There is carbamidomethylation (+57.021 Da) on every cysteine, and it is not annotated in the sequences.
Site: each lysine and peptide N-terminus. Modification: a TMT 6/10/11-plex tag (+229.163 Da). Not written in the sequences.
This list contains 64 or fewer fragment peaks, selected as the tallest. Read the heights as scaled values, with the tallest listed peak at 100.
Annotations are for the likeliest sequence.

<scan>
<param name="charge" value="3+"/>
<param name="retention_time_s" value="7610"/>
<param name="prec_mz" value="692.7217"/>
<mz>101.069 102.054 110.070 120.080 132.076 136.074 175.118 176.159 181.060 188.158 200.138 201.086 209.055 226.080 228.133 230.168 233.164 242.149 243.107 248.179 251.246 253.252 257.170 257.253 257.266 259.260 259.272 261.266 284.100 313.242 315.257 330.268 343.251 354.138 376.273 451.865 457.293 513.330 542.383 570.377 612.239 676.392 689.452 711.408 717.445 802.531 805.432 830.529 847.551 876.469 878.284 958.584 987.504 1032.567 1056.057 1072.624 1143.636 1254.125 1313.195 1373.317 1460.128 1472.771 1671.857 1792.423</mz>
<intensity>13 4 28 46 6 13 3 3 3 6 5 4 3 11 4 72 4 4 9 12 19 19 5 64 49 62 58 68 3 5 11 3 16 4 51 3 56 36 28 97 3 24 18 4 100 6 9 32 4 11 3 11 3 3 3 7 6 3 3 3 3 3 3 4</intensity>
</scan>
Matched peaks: b4 at 717.445; b3 at 570.377; tag ion at 230.168; b2 at 457.293; y1 at 376.273; imm(F) at 120.080; y2 at 513.330; b5 at 830.529; imm(H) at 110.070; a3 at 542.383; y3 at 676.392; a4 at 689.452; b1 at 343.251; imm(Y) at 136.074; imm(Q) at 101.069; y5 at 876.469; b6 at 958.584; a1 at 315.257; y4 at 805.432; internal QN at 243.107; b7 at 1072.624; a5 at 802.531; y2++ at 257.170; internal NL-CO at 200.138; internal NL at 228.133; internal LQ at 242.149; internal AE at 201.086; imm(E) at 102.054; y6-NH3 at 987.504
Interpretation: INLFLQNQAEYHK - firm, 99%
Modified residues: only the fixed ones
Formula: C90[13C]8H152N22[15N]2O25
Share of listed intensity explained: 61%
Backbone bonds with an ion: 12 of 12
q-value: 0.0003
Observed mass: 2075.143 Da
Residues whose order the peaks leave open: none

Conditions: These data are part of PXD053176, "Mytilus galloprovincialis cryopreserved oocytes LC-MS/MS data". The sample was obtained from Mytilus galloprovincialis. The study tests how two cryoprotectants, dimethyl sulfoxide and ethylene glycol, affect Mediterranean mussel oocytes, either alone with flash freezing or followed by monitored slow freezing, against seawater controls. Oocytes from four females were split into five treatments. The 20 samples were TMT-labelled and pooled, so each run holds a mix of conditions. Experimental condition: material: oocytes; multiplexed conditions: seawater control, DMSO 1.5 M, ethylene glycol 1.5 M, each cryoprotectant with flash freezing or monitored slow freezing; fraction: 7. Digestion: trypsin. Recorded on LTQ Orbitrap Elite.